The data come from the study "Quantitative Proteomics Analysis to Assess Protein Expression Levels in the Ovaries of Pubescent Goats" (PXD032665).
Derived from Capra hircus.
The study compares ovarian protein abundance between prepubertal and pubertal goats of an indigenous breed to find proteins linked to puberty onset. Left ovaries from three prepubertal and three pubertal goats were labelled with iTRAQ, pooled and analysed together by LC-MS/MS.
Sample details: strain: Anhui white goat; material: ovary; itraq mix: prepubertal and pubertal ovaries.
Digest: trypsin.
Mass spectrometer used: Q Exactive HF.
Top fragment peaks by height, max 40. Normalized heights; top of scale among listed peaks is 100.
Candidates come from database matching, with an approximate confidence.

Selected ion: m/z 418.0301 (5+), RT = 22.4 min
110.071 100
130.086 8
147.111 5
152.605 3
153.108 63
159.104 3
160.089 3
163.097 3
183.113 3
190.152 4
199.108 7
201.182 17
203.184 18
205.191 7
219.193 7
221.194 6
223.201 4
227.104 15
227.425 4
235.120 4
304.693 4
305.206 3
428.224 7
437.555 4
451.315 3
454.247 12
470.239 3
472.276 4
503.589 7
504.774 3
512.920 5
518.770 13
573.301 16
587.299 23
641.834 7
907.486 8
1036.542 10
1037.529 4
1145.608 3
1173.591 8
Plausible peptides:
1. [iTRAQ8plex]-FRPSDEHHPEVK[iTRAQ8plex] (high)
Matched intensity: 50%
Backbone bonds with an ion: 7 of 11
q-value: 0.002
Measured neutral mass: 2085.114 Da
Marked peaks: imm H = 110.071, int. PE-CO = 199.108, int. PE = 227.104, int. HP = 235.120, b2++ = 304.693, b8+++ = 437.555, y1 = 451.315, b5++ = 454.247, b10+++ = 512.920, b6++ = 518.770, b7++ = 587.299, b5 = 907.486, b6 = 1036.542, b7 = 1173.591